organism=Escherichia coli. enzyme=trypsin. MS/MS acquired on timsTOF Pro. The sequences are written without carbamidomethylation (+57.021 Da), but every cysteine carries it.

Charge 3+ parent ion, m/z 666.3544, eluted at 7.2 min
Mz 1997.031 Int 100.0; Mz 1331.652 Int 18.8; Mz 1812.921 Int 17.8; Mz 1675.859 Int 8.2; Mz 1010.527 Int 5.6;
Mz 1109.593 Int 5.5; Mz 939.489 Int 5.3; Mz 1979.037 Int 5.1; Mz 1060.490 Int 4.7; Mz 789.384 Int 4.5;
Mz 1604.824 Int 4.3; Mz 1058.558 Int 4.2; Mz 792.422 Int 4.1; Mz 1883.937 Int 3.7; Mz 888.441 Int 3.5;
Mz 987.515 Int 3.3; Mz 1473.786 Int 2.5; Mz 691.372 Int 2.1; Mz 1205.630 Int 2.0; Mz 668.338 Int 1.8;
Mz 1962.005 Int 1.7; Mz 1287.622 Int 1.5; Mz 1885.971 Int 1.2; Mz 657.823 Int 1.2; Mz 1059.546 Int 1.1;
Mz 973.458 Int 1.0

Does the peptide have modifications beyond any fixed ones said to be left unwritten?
None to report.

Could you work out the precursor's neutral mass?
By the relation M = (m/z − 1.00728) × 3, M is 1996.041 Da.

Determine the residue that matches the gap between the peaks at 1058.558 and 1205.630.
The difference is 147.072, which corresponds to phenylalanine (F), residue mass 147.068.

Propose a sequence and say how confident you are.
1. LAHAMGAHVVAFTTSEAKR [0.99]

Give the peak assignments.
y6 691.37; y7 792.42; y8 939.49; y9 1010.53; y10 1109.59; y14 1473.79; y15 1604.82; y16 1675.86; y17 1812.92; y18 1883.94; b8 789.38; b10 987.52; b11 1058.56; b12 1205.63; precursor 1997.03

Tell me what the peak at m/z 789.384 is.
Assignment for m/z 789.384: b8, i.e. the first 8 residues (LAHAMGAH), charge 1+.

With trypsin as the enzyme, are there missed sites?
The enzyme failed to cut after K18, giving a count of 1.

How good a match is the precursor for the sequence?
By calculation the m/z is 666.3510, which means an error of +5.1 ppm.

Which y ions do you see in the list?
y6, y7, y8, y9, y10, y14, y15, y16, y17 and y18.